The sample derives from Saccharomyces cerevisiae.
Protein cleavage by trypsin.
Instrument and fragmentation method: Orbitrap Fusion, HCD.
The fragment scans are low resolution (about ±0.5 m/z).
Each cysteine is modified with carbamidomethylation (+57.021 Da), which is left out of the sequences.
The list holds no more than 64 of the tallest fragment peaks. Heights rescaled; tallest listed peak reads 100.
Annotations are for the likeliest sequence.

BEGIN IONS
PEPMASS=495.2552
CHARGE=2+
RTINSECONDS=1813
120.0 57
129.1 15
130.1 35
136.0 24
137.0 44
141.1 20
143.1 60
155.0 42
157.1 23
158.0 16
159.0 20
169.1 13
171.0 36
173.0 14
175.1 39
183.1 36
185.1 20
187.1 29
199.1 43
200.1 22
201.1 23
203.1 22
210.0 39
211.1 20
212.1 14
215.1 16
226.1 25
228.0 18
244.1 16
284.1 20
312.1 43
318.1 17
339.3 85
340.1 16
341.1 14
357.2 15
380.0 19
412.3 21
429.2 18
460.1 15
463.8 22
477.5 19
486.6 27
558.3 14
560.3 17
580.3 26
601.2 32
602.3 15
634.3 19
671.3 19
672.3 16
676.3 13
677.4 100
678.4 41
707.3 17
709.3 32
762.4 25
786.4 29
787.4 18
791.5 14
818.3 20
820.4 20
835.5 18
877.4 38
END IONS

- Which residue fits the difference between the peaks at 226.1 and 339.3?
  Peak-to-peak difference 113.2; matches leucine or isoleucine (L/I), residue mass 113.1.

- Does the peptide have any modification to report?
  Yes, as follows: a heavy SILAC label on K9.

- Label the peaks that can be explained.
  155.0,y1
226.1,y2
339.3,y3
318.1,b3
835.5,b8
137.0,y1-H2O
203.1,a2
120.0,imm. F

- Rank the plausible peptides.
  DDSVSFIAK[Label:13C(6)15N(2)] (98%)

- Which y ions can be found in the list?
  y1, y2 and y3.

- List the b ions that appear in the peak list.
  b3 and b8.